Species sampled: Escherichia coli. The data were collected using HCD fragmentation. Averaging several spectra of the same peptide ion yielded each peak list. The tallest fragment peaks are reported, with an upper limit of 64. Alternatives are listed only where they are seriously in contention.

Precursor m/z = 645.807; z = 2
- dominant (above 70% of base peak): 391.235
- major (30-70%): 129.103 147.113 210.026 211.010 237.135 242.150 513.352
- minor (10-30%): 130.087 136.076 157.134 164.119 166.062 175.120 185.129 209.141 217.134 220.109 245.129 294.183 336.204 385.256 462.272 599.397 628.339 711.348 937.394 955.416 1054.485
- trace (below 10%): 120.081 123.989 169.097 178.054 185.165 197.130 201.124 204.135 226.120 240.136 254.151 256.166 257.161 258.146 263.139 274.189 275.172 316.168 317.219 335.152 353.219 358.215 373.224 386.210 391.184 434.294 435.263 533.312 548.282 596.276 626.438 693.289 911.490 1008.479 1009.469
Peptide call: VHVT[+27.9949]DYTNASR
Probability: 98%
Modifications: formylation on T4; Monoisotopic mass: 1289.6000 Da; Intensity explained: 23%; Cleavages seen: 6 of 10; Species: Escherichia coli
Assigned peaks:
- imm(Y), 136.076
- y1, 175.120
- a2, 209.141
- b2, 237.135
- y2-17, 245.129
- b3, 336.204
- y5, 548.282
- y10^2, 596.276
- y6, 711.348
- y8, 955.416
- y9, 1054.485